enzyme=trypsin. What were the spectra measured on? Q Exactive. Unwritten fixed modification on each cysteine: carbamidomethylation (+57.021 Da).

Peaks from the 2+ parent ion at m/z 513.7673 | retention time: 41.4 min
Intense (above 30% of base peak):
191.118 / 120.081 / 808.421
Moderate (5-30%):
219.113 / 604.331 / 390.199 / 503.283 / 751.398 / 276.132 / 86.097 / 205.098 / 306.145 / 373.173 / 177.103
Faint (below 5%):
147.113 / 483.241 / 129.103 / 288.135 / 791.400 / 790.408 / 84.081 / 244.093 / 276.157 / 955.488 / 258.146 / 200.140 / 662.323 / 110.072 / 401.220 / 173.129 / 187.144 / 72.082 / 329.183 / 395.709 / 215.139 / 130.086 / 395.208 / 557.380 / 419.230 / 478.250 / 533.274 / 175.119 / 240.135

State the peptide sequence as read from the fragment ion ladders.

The precursor is at m/z 513.7673, its charge is 2+, and its neutral mass is 1025.520 Da.

y ions, from the C-terminus, starting at water plus a proton (19.018):
y1 147.113: +128.095 = K
y2 276.157: +129.044 = E
y3 390.199: +114.042 = N
y4 503.283: +113.084 = L/I
y5 604.331: +101.048 = T
y7 808.421: +204.090 = possibly F + G (order not shown)
y8 955.488: +147.067 = F
The last y ion falls 71.04 short of MH+, which corresponds to A

b ions in order from the N-terminus, measured from a proton (1.007):
b2 219.113: +218.106 = possibly A + F (order not shown)
b3 276.132: +57.019 = G

b 276.132 plus y 604.331 differs from the neutral mass plus two protons by 147.07 = F

The spectrum is assigned to AFGFTLNEK, calculated mass 1025.518 Da. The mass differences alone cannot distinguish L from I.

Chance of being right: 99%
Ions assigned: 147.113 -> y1 +K; 276.157 -> y2 +E; 390.199 -> y3 +N; 503.283 -> y4 +L; 604.331 -> y5 +T; 808.421 -> y7 +GF; 955.488 -> y8 +F; 478.250 -> y8++; 219.113 -> b2 +AF; 276.132 -> b3 +G; 129.103 -> y1-H2O; 130.086 -> y1-NH3; 258.146 -> y2-H2O; 373.173 -> y3-NH3; 790.408 -> y7-H2O; 791.400 -> y7-NH3; 395.709 -> y7-H2O++; 191.118 -> a2; 177.103 -> internal FG-CO; 187.144 -> internal TL-CO; 205.098 -> internal FG; 215.139 -> internal TL; 244.093 -> internal NE; 288.135 -> internal GFT-H2O; 306.145 -> internal GFT; 329.183 -> internal TLN; 419.230 -> internal GFTL; 84.081 -> Imm-K-NH3; 86.097 -> Imm-L/I; 120.081 -> Imm-F